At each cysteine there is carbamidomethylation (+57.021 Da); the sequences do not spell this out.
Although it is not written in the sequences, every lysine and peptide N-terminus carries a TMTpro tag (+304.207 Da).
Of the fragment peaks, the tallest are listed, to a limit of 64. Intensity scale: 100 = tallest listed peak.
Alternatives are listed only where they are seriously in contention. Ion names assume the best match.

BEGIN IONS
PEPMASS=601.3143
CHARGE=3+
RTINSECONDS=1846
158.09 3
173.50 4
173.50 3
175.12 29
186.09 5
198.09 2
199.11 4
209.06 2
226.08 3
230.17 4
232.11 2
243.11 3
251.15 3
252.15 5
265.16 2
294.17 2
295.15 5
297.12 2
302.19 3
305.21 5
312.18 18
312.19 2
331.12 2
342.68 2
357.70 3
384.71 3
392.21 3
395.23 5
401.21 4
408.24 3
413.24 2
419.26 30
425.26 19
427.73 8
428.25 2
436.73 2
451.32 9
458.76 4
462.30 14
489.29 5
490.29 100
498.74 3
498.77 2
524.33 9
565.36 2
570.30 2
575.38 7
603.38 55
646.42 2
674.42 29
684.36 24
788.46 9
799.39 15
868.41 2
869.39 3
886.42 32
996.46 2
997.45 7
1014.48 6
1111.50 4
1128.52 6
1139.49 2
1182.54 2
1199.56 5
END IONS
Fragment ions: 175.12: y1 +R, 312.18: y2 +H, 425.26: y3 +L, 524.33: y4 +V, 684.36: y5 +C, 342.68: y5²⁺, 799.39: y6 +D, 886.42: y7 +S, 1014.48: y8 +Q, 1128.52: y9 +N, 1199.56: y10 +A, 419.26: b1 +N, 490.29: b2 +A, 603.38: b3 +L, 674.42: b4 +A, 788.46: b5 +N, 158.09: y1-NH3, 294.17: y2-H2O, 295.15: y2-NH3, 408.24: y3-NH3, 868.41: y7-H2O, 869.39: y7-NH3, 996.46: y8-H2O, 997.45: y8-NH3, 498.74: y8-H2O²⁺, 1111.50: y9-NH3, 1182.54: y10-NH3, 462.30: a2, 575.38: a3, 646.42: a4, 186.09: internal AN, 243.11: internal NQ, 251.15: internal LH, 331.12: internal QSD, 305.21: tag ion
Call: NALANQSDCVLHR
Reliability: 99%
Lower-ranked matches: none close
Mass error: -0.8 ppm
Bond coverage: 12 of 12
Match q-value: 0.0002
Species: Rattus norvegicus
Neutral mass: 1800.921 Da
Order taken from the database: none

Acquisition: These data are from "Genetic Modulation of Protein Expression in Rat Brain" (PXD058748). Sample from Rattus norvegicus. Recorded for this sample: material: whole brain. The sample was digested using trypsin. Instrument = Orbitrap Fusion; fragmentation = HCD.